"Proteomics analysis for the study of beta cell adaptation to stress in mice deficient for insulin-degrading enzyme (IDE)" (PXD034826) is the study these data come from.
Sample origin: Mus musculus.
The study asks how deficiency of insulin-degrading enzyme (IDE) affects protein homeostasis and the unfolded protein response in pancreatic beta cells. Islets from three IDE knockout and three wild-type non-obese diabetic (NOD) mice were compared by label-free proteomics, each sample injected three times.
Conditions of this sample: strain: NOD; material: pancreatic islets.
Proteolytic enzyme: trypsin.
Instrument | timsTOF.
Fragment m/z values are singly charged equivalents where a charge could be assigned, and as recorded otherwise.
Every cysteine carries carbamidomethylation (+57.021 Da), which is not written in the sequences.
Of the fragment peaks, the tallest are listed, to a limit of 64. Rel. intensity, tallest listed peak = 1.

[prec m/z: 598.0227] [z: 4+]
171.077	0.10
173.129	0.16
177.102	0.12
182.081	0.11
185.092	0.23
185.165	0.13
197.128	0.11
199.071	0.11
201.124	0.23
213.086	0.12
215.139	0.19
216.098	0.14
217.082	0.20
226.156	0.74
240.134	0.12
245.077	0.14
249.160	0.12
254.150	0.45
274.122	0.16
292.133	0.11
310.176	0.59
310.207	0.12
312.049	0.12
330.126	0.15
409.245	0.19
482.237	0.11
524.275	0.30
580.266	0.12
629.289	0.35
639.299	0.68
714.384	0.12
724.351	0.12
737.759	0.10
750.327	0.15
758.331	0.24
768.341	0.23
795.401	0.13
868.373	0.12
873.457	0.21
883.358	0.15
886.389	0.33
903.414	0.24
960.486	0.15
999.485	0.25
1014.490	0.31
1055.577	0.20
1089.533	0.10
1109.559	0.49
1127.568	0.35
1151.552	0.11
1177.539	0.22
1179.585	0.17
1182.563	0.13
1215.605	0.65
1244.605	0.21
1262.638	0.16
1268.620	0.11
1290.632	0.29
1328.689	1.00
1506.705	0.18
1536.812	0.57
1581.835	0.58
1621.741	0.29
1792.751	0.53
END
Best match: ERVDEEQKLYTDDEDDVYK
Probability: 99%
Not ruled out: none found
PTMs: none; Precursor error: +0.5 ppm; Share of listed intensity explained: 34%; Bond coverage: 12 of 18; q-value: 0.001; Protein's organism: Mus musculus; Observed mass: 2388.062 Da
Annotated peaks:
  639.299 y5+
  310.176 y2+
  1109.559 b9-H2O+
  629.289 b5+
  1127.568 b9+
  886.389 b7+
  1014.490 b8+
  524.275 y4+
  1290.632 b10+
  1621.741 b13+
  758.331 b6+
  768.341 y6+
  409.245 y3+
  1506.705 b12+
  1262.638 a10+
  750.327 y6-H2O+
  868.373 b7-H2O+
  482.237 b4-H2O+